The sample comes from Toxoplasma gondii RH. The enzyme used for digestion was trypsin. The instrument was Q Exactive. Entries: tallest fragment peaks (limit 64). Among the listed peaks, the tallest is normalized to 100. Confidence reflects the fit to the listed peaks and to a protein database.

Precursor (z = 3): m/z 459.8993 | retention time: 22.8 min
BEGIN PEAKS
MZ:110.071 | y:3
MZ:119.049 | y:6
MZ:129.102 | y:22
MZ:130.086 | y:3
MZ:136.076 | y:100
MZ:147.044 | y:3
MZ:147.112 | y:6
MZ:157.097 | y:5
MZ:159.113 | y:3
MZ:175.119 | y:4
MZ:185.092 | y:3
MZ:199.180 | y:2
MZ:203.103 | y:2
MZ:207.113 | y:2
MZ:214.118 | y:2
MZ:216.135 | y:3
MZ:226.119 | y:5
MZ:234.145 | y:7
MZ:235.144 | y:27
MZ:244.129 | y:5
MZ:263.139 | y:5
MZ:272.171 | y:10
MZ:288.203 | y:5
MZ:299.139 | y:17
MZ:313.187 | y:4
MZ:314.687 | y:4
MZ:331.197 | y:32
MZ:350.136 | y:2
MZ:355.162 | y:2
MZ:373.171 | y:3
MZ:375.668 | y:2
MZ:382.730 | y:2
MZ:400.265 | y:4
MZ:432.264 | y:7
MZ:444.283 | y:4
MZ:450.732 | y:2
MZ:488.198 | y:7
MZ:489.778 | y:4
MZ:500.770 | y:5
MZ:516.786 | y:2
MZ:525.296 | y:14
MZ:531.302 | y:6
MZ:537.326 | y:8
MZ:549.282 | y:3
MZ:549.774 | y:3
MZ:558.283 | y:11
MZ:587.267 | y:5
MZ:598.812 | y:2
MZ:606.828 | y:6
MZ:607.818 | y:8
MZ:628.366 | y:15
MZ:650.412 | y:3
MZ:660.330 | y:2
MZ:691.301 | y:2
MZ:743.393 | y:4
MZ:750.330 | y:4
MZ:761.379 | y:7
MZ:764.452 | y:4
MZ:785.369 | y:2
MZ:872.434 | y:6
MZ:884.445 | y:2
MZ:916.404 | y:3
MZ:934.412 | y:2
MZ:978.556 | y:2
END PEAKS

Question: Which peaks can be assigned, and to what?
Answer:
ion	m/z
y1-H2O	129.102
y1-NH3	130.086
Y immonium	136.076
y1	147.112
y3-H2O 2+	157.097
PS internal	185.092
y2-H2O	216.135
y2	234.145
a2	235.144
DK internal	244.129
b2	263.139
y3-H2O	313.187
y6 2+	314.687
y3	331.197
DKE-H2O internal	355.162
DKE internal	373.171
b6 2+	375.668
y4	444.283
DKED internal	488.198
y9 2+	500.770
y10-H2O 2+	549.282
y10-NH3 2+	549.774
y10 2+	558.283
y11-H2O 2+	598.812
y11 2+	607.818
y6	628.366
y7	743.393
b6	750.330
y8	872.434
b8-H2O	916.404
b8	934.412

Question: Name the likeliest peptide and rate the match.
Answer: YVDKEDPSLPSK
Probability correct: 0.99
Close rivals: -